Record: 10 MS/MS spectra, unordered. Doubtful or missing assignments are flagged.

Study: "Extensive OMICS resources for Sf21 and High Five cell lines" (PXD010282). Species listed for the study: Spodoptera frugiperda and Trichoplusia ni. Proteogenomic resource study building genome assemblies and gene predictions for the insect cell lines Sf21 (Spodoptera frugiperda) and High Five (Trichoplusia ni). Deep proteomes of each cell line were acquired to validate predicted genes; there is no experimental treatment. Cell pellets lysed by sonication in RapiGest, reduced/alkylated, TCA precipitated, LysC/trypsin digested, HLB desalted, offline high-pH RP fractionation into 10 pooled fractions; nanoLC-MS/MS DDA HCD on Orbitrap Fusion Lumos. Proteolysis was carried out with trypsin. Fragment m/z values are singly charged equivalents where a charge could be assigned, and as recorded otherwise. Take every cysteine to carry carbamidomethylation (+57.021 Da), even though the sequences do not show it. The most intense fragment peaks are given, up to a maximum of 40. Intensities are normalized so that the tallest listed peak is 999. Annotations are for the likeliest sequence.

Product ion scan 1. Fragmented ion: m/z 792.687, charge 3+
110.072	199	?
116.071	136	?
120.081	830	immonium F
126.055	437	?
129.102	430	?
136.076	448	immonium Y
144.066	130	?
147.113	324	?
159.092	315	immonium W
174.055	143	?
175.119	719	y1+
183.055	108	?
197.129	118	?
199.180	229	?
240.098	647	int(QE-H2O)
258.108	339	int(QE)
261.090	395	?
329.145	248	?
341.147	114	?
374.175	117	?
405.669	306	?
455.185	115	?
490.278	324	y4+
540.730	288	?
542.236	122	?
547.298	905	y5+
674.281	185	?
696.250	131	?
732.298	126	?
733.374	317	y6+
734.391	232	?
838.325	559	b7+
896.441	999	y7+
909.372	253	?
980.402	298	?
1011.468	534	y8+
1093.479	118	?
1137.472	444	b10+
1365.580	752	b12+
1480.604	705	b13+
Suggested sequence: T[+79.9663]NATIQEIEGIDDYWGPAFR (likely); or TNAT[+79.9663]IQEIEGIDDYWGPAFR (long shot)
The peaks do not settle the modification site.

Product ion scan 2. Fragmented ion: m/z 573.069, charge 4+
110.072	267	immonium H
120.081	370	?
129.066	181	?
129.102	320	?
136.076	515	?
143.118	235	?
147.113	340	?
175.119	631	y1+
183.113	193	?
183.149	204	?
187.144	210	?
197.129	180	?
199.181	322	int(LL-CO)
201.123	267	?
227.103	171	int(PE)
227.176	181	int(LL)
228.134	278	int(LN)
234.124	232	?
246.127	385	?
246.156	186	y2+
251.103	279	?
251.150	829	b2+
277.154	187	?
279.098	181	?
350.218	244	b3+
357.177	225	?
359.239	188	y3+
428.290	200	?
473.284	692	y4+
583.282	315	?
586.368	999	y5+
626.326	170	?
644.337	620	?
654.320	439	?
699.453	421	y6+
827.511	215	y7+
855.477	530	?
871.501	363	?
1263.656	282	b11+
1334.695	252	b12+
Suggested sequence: LHVDTKPELTEAQQLLNIAR (near certain)
Chemical formula: C100H169N29O32

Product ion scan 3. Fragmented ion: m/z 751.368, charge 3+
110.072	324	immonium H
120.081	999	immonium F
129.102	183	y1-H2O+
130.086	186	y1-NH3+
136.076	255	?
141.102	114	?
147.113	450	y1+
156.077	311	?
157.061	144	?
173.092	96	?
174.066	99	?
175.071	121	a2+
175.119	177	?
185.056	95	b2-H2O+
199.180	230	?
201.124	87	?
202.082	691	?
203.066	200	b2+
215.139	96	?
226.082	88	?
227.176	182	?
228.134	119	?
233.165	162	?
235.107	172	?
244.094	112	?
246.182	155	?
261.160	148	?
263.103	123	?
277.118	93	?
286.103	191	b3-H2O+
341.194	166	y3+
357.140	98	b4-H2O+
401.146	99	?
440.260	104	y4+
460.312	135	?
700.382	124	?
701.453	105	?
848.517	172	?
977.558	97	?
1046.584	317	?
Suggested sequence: SDTAEFLFAGGPAM[+15.9949]TWLVGHK via the M+1 peak (toss-up)

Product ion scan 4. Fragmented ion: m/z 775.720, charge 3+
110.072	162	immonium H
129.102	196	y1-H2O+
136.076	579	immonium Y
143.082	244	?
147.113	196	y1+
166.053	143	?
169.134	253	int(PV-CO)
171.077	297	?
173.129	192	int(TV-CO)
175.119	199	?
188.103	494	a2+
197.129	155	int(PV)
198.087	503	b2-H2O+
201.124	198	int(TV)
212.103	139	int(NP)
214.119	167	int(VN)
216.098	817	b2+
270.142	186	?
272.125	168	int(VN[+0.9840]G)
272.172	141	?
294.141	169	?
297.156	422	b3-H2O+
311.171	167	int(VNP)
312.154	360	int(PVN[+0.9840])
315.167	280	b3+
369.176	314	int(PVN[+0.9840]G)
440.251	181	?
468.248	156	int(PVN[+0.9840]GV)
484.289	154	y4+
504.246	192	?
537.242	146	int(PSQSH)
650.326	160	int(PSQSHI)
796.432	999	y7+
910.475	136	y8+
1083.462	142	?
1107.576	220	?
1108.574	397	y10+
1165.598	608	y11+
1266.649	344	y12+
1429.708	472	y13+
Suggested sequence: NTVNPVN[+0.9840]GVYTGPTNPSQSHIK (likely); or NTVN[+0.9840]PVNGVYTGPTNPSQSHIK (long shot)
The peaks do not settle the modification site.

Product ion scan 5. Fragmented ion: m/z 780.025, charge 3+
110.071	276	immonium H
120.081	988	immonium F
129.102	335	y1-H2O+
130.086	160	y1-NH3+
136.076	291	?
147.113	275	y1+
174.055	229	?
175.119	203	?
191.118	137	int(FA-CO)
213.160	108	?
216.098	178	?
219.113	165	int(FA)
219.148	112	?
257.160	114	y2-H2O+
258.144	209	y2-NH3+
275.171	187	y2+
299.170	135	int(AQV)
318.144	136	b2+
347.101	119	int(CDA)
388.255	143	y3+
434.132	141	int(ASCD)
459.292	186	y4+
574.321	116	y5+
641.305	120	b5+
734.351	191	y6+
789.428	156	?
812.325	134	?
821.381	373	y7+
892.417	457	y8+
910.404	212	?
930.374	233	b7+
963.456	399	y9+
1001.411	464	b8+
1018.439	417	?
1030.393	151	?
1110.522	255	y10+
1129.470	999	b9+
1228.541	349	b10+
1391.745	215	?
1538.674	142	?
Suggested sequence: VW[+31.9898]SVHECAQVFAASCDALQK (very likely)
Chemical formula: C100H152N28O33S2

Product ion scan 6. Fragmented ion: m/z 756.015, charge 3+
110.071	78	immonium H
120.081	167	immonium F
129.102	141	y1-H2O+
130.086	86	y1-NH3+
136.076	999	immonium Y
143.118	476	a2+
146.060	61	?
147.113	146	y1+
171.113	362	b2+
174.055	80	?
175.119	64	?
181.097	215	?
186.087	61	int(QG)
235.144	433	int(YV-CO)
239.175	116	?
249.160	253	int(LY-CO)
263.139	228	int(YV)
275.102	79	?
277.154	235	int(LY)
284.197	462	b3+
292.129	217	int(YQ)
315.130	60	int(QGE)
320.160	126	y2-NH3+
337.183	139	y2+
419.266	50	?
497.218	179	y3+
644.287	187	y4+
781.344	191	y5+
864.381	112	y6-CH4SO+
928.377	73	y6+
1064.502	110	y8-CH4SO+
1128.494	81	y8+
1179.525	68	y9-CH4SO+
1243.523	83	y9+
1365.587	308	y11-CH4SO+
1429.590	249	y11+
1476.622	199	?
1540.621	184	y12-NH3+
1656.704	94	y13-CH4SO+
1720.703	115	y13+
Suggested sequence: GLLYVYQGEDSLM[+15.9949]HFCW[+3.9949]K (very likely)
Chemical formula: C103H148N24O30S2

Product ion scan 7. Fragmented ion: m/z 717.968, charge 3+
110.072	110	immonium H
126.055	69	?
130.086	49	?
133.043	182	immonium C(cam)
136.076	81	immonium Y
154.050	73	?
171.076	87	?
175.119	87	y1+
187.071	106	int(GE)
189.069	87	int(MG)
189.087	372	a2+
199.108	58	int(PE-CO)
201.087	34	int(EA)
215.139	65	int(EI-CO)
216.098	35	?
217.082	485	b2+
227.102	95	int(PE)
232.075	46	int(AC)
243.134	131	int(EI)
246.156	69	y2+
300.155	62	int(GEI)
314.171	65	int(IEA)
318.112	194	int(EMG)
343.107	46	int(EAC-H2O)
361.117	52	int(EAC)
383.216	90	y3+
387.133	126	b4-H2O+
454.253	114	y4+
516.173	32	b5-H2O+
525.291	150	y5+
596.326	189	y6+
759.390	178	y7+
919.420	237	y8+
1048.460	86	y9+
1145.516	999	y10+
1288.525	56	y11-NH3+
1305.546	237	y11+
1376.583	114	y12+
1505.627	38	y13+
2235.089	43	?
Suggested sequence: SEMGEIEACPECYAAAHAR (likely); or AEM[+15.9949]GEIEACPECYAAAHAR (long shot)
The fragments do not clearly separate these candidates.

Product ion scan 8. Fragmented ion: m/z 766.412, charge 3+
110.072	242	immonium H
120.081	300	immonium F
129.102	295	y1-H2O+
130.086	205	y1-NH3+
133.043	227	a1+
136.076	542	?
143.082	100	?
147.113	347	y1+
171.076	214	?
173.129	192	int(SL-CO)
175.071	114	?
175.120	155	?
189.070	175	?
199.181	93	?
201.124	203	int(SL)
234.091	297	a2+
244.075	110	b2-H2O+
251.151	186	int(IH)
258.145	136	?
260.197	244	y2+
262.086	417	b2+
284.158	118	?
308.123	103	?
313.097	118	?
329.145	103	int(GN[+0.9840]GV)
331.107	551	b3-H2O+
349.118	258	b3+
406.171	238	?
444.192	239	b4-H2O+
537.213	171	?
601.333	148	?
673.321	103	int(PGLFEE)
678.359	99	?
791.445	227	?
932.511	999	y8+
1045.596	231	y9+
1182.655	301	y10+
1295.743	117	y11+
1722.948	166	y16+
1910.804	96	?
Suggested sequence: CTSLIGN[+0.9840]GVVIHLPGLFEELK (very likely)
Chemical formula: C104H169N25O31S

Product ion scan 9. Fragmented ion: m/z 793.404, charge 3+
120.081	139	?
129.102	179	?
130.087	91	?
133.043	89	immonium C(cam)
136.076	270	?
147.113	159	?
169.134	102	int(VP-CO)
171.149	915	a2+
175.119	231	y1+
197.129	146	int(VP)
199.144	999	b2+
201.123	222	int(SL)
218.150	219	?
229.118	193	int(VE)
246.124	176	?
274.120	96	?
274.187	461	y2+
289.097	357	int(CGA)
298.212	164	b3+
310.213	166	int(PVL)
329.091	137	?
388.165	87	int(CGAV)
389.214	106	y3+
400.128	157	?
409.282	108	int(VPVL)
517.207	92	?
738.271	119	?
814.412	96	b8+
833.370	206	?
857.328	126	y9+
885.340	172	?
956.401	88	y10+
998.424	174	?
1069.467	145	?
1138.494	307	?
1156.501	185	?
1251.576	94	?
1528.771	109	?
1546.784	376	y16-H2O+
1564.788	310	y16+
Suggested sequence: VVVECGAVPVLVSLVGGGASDDVR plus an aluminium ion in place of three protons (+23.958 Da), site not determined (toss-up)

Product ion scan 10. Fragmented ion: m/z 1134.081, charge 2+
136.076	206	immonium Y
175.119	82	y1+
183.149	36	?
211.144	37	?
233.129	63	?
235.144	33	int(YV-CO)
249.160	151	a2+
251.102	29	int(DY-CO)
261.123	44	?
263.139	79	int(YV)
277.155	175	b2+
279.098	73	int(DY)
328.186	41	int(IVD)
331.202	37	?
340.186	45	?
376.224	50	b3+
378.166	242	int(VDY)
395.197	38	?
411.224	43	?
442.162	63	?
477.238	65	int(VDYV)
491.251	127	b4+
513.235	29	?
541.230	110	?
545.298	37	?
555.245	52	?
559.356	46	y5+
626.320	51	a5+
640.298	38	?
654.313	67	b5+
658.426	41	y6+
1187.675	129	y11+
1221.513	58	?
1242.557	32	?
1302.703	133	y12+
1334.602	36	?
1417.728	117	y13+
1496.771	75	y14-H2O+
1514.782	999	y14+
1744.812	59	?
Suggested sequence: YIVDYVPN[+0.9840]DTNTNVVATLVR (near certain)
Chemical formula: C101H159N25O34